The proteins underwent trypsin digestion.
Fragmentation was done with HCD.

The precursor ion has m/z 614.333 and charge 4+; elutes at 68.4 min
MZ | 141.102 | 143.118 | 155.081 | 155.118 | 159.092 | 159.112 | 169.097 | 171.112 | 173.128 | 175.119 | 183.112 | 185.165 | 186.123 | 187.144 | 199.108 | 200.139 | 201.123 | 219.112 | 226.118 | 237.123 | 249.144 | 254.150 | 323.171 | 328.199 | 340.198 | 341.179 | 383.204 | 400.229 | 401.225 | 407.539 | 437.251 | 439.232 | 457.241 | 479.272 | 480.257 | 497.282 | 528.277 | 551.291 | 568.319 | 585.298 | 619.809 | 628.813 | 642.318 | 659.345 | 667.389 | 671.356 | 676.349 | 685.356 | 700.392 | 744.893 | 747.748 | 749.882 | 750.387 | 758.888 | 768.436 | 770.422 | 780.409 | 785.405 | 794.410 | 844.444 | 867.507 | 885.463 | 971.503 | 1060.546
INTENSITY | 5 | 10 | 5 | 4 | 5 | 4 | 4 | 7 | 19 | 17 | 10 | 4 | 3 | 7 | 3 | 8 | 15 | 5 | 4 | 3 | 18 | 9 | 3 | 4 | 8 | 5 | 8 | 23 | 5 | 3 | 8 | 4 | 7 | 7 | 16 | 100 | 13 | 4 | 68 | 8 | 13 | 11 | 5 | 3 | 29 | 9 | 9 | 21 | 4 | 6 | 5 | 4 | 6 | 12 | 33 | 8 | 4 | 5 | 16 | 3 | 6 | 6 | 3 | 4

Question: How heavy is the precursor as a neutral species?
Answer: 2453.303 Da. Working: subtract the proton mass 1.00728 from the m/z, then multiply by 4.

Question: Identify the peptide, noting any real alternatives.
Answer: GAAKEAGGKSGGPTSLFAVTVAPPGAR - 99%

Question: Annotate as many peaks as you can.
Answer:
m/z 497.282: y5
m/z 568.319: y6
m/z 768.436: y8
m/z 667.389: y7
m/z 400.229: y4
m/z 685.356: b16++
m/z 173.128: internal SL-CO
m/z 249.144: y5++
m/z 175.119: y1
m/z 794.410: b18++
m/z 480.257: y5-NH3
m/z 201.123: internal SL
m/z 619.809: b15-H2O++
m/z 528.277: b6
m/z 758.888: b17++
m/z 628.813: b15++
m/z 143.118: internal AV-CO
m/z 183.112: internal SL-H2O
m/z 676.349: b16-H2O++
m/z 585.298: b7
m/z 383.204: y4-NH3
m/z 200.139: internal AK
m/z 770.422: b9
m/z 171.112: internal AV
m/z 457.241: b5
m/z 885.463: b20-H2O++
m/z 867.507: y9
m/z 750.387: b17-NH3++
m/z 642.318: b8
m/z 155.081: internal GP
m/z 141.102: internal AP-CO
m/z 219.112: internal FA
m/z 785.405: b18-H2O++
m/z 551.291: y6-NH3
m/z 749.882: b17-H2O++
m/z 169.097: internal AP
m/z 439.232: b5-H2O
m/z 226.118: internal PGA
m/z 328.199: b4
m/z 186.123: internal GK
m/z 199.108: internal PT
m/z 323.171: internal APPG
m/z 971.503: b12

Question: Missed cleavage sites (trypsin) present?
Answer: Total missed: 2 (after K4 and K9).